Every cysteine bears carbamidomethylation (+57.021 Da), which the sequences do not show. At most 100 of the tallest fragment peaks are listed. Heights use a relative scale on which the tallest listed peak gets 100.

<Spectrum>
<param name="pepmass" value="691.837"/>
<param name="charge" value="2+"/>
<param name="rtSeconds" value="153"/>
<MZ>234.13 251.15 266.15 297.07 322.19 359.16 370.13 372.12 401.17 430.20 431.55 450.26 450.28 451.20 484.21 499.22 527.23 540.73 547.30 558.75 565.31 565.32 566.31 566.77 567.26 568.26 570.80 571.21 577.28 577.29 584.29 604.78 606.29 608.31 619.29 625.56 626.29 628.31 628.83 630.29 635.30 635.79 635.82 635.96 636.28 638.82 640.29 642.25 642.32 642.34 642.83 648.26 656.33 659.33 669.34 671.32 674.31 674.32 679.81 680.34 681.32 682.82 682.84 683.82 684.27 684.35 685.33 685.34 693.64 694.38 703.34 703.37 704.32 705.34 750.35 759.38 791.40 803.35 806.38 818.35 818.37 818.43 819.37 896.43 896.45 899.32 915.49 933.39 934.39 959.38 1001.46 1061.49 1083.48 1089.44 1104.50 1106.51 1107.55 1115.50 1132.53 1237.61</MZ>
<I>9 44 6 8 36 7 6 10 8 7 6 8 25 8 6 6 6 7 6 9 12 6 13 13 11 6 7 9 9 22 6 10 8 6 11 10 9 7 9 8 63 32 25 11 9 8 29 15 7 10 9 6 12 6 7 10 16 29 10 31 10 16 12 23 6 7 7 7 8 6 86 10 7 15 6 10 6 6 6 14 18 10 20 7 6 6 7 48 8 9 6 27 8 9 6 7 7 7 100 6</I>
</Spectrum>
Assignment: LHAKDDPENTSR
P(correct): 99%
Other contenders: none in contention
Modified residues: none | Chemical formula: C56H91N19O22 | Matched intensity: 43% | Bonds covered: 8 of 11 | Protein match: EF-hand domain-containing protein (XAT740_LOCUS19332, A0A814QIA6) | Residues: 137-148 | Neutral mass: 1381.659 Da | Specificity: one end was not made by the enzyme | Stretches of unproven order: E8-S11
Ion assignments: 251.15 -> b2 | 322.19 -> b3 | 359.16 -> int KDD | 430.20 -> int AKDD | 450.28 -> b4 | 547.30 -> b5-H2O | 565.31 -> b5 | 566.77 -> y10++ | 604.78 -> b11++ | 606.29 -> y5 | 626.29 -> y11-H2O++ | 635.30 -> y11++ | 680.34 -> b6 | 685.33 -> y6-H2O | 703.34 -> y6 | 759.38 -> b7-H2O | 818.37 -> y7 | 933.39 -> y8 | 1061.49 -> y9 | 1104.50 -> b10-NH3 | 1115.50 -> y10-NH3 | 1132.53 -> y10

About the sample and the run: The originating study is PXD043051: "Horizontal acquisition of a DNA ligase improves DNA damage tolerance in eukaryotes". The origin of the sample is Adineta vaga. The sample: material: whole animal soluble protein extract. Proteins were digested with trypsin. Spectrometer: timsTOF Pro.